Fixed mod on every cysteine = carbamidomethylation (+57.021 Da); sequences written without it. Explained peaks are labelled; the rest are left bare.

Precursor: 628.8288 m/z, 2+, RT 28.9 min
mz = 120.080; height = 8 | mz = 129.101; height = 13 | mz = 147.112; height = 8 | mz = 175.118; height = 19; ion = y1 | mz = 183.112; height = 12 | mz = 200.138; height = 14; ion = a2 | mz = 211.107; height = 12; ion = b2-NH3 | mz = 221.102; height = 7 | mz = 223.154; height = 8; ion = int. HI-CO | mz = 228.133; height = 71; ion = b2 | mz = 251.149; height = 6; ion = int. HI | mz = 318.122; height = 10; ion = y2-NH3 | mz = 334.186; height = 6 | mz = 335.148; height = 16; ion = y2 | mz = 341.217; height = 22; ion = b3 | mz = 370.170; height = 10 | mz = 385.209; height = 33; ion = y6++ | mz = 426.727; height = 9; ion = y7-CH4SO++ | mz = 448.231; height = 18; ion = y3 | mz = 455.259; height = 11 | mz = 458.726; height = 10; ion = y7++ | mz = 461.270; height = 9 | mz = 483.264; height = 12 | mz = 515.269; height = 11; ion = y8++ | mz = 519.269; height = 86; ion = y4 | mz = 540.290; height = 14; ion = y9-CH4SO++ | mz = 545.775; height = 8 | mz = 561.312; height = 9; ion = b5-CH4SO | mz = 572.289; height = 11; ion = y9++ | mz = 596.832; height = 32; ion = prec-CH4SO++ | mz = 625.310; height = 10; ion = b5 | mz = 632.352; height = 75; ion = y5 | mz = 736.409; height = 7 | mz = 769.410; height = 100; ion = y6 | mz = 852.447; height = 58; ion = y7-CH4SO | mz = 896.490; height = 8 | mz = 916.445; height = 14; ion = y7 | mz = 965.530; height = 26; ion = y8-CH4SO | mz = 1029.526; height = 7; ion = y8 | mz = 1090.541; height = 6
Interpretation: LNLM[Oxidation]HIAICR
Match probability: 0.99
Alternative assignments: none
Mods: oxidation on M4 | Cleavages seen: 9 of 9 | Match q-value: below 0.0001 | Observed mass: 1255.643 Da | Stretches of unproven order: none

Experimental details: Sample organism: Flavobacterium johnsoniae UW101. Sample details: strain: UW101; material: soluble fraction; extract: SDS-PAGE gel bands, trypsin digest. The digesting enzyme was trypsin. MS/MS acquired on Orbitrap Fusion Lumos.